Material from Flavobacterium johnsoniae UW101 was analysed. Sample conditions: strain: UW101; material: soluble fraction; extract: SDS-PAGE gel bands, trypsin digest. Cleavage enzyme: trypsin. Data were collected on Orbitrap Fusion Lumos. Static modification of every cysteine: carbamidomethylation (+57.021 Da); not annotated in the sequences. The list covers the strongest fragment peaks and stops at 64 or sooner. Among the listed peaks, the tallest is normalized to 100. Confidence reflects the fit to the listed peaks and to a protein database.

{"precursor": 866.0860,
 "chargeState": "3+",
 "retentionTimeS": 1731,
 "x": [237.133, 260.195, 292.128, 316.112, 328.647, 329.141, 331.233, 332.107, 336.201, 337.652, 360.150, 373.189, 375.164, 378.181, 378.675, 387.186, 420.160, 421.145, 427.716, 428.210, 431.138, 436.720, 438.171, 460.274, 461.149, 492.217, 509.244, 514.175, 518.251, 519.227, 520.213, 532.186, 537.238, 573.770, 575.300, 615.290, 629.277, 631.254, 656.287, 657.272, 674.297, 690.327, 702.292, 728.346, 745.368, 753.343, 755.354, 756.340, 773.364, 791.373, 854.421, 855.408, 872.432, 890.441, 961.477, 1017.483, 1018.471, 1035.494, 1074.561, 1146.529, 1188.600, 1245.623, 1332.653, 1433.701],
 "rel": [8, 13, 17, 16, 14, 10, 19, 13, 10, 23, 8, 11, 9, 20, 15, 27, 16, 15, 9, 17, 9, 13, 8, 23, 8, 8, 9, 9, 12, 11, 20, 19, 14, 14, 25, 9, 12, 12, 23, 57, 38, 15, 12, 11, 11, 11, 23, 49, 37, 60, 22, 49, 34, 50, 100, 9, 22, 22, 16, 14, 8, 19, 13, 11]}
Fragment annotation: 260.195 y2 +LK; 331.233 y3 +A; 460.274 y4 +E; 575.300 y5 +D; 690.327 y6 +D; 791.373 y7 +T; 890.441 y8 +V; 961.477 y9 +A; 1074.561 y10 +I; 1188.600 y11 +N; 1245.623 y12 +G; 1332.653 y13 +S; 1433.701 y14 +T; 438.171 b4; 537.238 b5 +V; 674.297 b6 +H; 337.652 b6 2+; 773.364 b7 +V; 387.186 b7 2+; 872.432 b8 +V; 436.720 b8 2+; 1035.494 b9 +Y; 518.251 b9 2+; 420.160 b4-H2O; 421.145 b4-NH3; 519.227 b5-H2O; 520.213 b5-NH3; 656.287 b6-H2O; 657.272 b6-NH3; 328.647 b6-H2O 2+; 329.141 b6-NH3 2+; 755.354 b7-H2O; 756.340 b7-NH3; 378.181 b7-H2O 2+; 378.675 b7-NH3 2+; 854.421 b8-H2O; 855.408 b8-NH3; 427.716 b8-H2O 2+; 428.210 b8-NH3 2+; 1017.483 b9-H2O; 1018.471 b9-NH3; 509.244 b9-H2O 2+; 1146.529 b10-NH3; 573.770 b10-NH3 2+; 753.343 b14-NH3 2+; 745.368 a7; 237.133 internal VH; 292.128 internal YQ; 316.112 internal DEA; 332.107 internal TDD; 336.201 internal VHV; 360.150 internal TSGN; 431.138 internal DDEA; 461.149 internal TDDE
Top hit: QGHDVHVVYQTSGNIAVTDDEALK, probability 0.99
Mods: none; Formula: C111H174N32O40; Calculated mass: 2595.2565 Da; Mass error: -7.8 ppm; Intensity explained: 91%; Bond coverage: 19 of 23; Source protein: Glucosamine-6-phosphate deaminase (nagB, A5FB65); Protein positions: 419-442; Order not fixed by the main ion series: Q1-D4, L23-K24